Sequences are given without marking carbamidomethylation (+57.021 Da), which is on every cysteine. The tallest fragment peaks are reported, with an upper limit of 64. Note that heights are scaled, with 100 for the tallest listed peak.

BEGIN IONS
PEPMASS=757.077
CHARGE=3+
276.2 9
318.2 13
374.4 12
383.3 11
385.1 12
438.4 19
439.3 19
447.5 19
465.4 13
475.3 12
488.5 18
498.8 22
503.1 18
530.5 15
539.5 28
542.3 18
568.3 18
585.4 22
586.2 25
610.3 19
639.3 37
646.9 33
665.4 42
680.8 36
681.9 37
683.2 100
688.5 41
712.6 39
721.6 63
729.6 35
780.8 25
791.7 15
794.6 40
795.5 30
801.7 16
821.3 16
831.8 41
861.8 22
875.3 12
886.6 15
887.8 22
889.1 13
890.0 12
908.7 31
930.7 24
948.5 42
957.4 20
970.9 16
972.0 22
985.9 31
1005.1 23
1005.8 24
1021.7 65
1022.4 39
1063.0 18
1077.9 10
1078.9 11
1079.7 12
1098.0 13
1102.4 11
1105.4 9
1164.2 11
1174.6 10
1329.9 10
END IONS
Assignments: y3 (374.4); y9 2+ (539.5); y12 2+ (681.9); y6 (688.5); b15 2+ (791.7); b8 (794.6); y7 (801.7); y8 (930.7); b18 2+ (948.5); y18 2+ (985.9); b19 2+ (1005.1); y19 2+ (1021.7); y9 or y20 2+ (1077.9); b11 (1079.7)
Proposed peptide: NLAGPVEIIGN[+0.9840]IM[+15.9949]EISNLLNK
Confidence: more likely than not, 80%
Close rivals: N[+0.9840]LAGPVEIIGNIM[+15.9949]EISNLLNK [less likely, 10%]

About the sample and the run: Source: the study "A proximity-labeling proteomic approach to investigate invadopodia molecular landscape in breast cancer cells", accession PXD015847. Taxon: Homo sapiens. Recorded for this sample: strain: MDA-MB-231; material: cells; extract: avidin pulldown of biotinylated proteins. Enzyme used for proteolysis: trypsin. What were the spectra measured on? LTQ Orbitrap Velos. Fragment m/z values are accurate only to about 0.5.